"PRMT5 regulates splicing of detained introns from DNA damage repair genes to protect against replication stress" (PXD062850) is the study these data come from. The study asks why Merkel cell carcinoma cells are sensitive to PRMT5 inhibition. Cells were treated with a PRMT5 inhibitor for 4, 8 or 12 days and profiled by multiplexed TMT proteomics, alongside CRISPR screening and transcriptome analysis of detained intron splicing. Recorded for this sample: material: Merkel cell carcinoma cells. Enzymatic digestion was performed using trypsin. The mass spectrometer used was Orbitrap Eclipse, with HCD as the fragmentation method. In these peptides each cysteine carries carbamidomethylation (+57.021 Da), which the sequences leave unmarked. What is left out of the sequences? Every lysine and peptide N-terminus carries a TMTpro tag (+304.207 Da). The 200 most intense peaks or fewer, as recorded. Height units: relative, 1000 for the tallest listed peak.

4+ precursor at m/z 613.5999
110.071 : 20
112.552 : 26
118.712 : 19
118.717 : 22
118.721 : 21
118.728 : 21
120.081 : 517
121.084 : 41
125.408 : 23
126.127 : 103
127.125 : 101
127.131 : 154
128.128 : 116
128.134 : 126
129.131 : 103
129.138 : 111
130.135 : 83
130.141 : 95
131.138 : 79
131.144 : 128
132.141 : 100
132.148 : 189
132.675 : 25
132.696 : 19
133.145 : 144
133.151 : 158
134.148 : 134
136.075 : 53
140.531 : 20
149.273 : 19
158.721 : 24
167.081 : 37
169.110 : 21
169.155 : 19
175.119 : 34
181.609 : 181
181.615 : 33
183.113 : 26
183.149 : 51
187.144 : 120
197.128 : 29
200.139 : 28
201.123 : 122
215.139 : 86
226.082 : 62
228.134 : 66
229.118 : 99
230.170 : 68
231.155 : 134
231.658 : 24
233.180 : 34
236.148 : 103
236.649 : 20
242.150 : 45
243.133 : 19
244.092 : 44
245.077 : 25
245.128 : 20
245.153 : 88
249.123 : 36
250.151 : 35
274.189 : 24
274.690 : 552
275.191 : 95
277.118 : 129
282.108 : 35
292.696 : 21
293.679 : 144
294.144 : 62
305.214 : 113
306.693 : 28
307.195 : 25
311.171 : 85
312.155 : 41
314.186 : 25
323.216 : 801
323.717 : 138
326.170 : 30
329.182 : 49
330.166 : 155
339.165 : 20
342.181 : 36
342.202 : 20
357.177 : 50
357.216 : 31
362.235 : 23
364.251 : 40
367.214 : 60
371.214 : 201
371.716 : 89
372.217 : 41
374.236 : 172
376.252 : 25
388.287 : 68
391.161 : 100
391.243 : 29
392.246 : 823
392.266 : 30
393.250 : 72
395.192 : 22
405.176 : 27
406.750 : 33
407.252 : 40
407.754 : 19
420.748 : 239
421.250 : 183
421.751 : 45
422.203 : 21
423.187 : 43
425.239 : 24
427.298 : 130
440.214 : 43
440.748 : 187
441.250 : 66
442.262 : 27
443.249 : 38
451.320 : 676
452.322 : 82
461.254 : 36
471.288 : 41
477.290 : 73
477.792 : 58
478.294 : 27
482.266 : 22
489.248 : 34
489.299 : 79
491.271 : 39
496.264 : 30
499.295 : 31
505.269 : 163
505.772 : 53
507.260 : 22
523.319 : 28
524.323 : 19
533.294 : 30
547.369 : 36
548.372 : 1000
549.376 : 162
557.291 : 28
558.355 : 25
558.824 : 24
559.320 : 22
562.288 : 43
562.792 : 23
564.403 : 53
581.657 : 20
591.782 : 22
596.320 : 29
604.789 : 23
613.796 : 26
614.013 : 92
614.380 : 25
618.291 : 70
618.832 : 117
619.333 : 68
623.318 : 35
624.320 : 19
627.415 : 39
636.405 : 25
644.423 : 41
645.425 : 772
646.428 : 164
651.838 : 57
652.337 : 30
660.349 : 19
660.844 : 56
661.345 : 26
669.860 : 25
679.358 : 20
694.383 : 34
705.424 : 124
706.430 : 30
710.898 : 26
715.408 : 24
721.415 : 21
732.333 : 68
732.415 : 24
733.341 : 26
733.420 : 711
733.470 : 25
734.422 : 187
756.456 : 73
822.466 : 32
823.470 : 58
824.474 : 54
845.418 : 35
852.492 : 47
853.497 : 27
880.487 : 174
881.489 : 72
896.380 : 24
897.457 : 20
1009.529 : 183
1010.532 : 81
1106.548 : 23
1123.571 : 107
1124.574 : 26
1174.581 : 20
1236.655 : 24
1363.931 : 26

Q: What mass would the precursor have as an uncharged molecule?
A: Take the m/z, subtract 1.00728, multiply what remains by 4, and you get 2450.370 Da.

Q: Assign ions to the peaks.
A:
120.081,immonium F
121.084,immonium F+i
126.127,tag reporter
127.125,tag reporter
127.131,tag reporter
128.128,tag reporter
128.134,tag reporter
129.131,tag reporter
129.138,tag reporter
130.135,tag reporter
130.141,tag reporter
131.138,tag reporter
131.144,tag reporter
132.141,tag reporter
132.148,tag reporter
133.145,tag reporter
133.151,tag reporter
134.148,tag reporter
187.144,internal LT-28
197.128,internal LT-18
200.139,internal NL-28
201.123,internal LD-28
215.139,internal LT
226.082,internal EN-18
228.134,internal NL
229.118,internal LD
242.150,internal LQ
244.092,internal EN
245.128,internal PF
249.123,internal FE-28
274.690,y(2)^2
275.191,y(2)^2+i
277.118,internal FE
305.214,intact tag
311.171,internal NLT-18
312.155,internal TLD-18
323.216,y(3)^2
323.717,y(3)^2+i
329.182,internal NLT
330.166,internal TLD
339.165,internal ENL-18
342.181,internal PPF
342.202,internal LDL
357.177,internal ENL
364.251,a(1)
391.161,internal FEN
392.246,b(1)
393.250,b(1)+i
442.262,internal NLTL
443.249,internal LTLD
451.320,y(1)
452.322,y(1)+i
471.288,b(2)-18
489.248,internal PPFF
489.299,b(2)
548.372,y(2)
549.376,y(2)+i
558.355,a(3)
618.291,internal PPFFE
627.415,y(3)-18
645.425,y(3)
646.428,y(3)+i
705.424,a(4)
706.430,a(4)+i
715.408,b(4)-18
732.333,internal PPFFEN
733.341,internal PPFFEN+i
733.420,b(4)
734.422,b(4)+i
756.456,y(4)-17
852.492,a(5)
853.497,a(5)+i
880.487,b(5)
881.489,b(5)+i
1009.529,b(6)
1010.532,b(6)+i
1106.548,b(7)-17
1123.571,b(7)
1124.574,b(7)+i
1236.655,b(8)

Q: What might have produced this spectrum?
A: SPPFFENLTLDLQPPK
Match probability: 0.99

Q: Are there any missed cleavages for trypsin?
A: There are none.

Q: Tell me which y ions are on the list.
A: y1, y2 and y3.